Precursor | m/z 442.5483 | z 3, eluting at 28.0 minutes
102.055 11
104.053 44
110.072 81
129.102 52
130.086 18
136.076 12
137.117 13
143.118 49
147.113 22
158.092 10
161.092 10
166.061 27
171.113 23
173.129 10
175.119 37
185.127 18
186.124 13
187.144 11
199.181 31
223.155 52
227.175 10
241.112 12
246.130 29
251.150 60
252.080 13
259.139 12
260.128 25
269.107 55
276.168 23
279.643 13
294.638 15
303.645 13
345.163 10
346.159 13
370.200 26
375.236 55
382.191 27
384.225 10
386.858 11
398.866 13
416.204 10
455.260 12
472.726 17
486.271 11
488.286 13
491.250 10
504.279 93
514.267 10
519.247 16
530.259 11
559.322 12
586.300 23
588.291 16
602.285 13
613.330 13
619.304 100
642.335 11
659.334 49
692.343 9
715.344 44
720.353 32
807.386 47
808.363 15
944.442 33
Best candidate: MHIHSTN(deam)EVTR (prob. 99%)
Formula: C54H88N18O19S
Calculated monoisotopic mass: 1324.6194 Da
Precursor mass error: +2.8 ppm
Explained intensity: 56%
Fragment annotation: y1 (175.119) | y2 (276.168) | y3 (375.236) | y4 (504.279) | y5 (619.304) | y6 (720.353) | y7 (807.386) | y8 (944.442) | y8++ (472.726) | y10+++ (398.866) | b2 (269.107) | b3 (382.191) | b4 (519.247) | b4++ (260.128) | b5++ (303.645) | y1-NH3 (158.092) | y2-NH3 (259.139) | y4-H2O (486.271) | b5-H2O++ (294.638) | b6-H2O++ (345.163) | a2 (241.112) | internal HI-CO (223.155) | internal HI (251.150) | immonium E (102.055) | immonium M (104.053) | immonium H (110.072)

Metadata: Species of origin: Homo sapiens. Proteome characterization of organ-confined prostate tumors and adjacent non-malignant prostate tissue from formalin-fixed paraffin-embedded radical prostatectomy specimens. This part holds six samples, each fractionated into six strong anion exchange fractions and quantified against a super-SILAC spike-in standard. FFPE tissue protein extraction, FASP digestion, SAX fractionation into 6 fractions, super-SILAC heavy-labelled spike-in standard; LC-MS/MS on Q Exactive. Recorded for this sample: material: prostate tissue, FFPE radical prostatectomy; extract: whole cell protein extract, FASP digest; method: super-SILAC spike-in, SAX fractionation, Q Exactive. Enzyme: trypsin. The technique used to fragment the peptides was HCD.